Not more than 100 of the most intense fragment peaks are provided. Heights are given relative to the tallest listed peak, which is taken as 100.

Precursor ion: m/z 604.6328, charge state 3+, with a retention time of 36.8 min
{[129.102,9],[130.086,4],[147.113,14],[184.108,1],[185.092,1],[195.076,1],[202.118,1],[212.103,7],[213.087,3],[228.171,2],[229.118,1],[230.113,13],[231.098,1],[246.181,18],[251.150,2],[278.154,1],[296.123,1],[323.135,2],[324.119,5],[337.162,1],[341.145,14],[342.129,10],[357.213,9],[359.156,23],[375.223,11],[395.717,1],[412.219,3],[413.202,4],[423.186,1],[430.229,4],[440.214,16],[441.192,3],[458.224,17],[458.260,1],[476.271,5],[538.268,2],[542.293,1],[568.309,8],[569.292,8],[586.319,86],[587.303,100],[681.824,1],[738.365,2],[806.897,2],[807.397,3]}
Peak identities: 129.10 = y1-H2O; 130.09 = y1-NH3; 147.11 = y1; 278.15 = y2; 337.16 = b3; 395.72 = y6(2+); 538.27 = y13(3+); 681.82 = y11(2+); 738.37 = y12(2+); 806.90 = y13(2+); 807.40 = y13(2+) isotope
Likeliest peptide: AQHLNNTQDLRNEMK
How sure: very likely
Modifications: none | Chemical formula: C73H122N26O26S | Calculated monoisotopic mass: 1810.8744 Da | Matched intensity: 9% | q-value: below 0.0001 | Protein's organism: Trichoplusia ni | Precursor neutral mass: 1810.877 Da

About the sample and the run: This one is from Trichoplusia ni. Experimental condition: strain: High Five cells; material: purified recombinant human UBR4/KCMF1/CALM1 complex with copurified insect proteins; extract: HisTrap affinity and size-exclusion purification. Digestion: trypsin. The instrument was Orbitrap Exploris 480, and the fragmentation method was HCD.